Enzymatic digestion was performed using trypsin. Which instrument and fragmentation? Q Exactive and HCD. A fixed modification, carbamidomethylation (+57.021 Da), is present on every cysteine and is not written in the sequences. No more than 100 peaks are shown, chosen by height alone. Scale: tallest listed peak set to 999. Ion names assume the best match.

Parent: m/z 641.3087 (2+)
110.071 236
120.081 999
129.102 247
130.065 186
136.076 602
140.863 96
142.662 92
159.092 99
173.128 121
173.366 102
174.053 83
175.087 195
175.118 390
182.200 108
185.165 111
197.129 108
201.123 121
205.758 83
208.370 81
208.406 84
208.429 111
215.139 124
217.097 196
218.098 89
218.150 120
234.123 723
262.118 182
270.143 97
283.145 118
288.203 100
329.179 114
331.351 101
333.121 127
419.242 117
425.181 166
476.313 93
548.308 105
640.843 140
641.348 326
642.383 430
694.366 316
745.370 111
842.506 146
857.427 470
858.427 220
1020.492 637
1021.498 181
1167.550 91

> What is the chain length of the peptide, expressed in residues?
Its length is 9 residues.

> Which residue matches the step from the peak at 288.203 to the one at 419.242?
Spacing 131.039 -> methionine (M), residue mass 131.040.

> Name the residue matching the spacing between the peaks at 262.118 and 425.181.
The peaks are 163.063 apart, matching tyrosine (Y) with residue mass 163.063.

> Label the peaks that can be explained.
175.12 -> y1 +R; 288.20 -> y2 +L; 419.24 -> y3 +M; 694.37 -> y5 +FQ; 857.43 -> y6 +Y; 1020.49 -> y7 +Y; 262.12 -> b2 +NF; 425.18 -> b3 +Y; 234.12 -> a2; 120.08 -> immonium F; 136.08 -> immonium Y; 858.43 -> y6 13C; 1021.50 -> y7 13C

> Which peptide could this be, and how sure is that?
NFYYFQMLR
Confidence: confident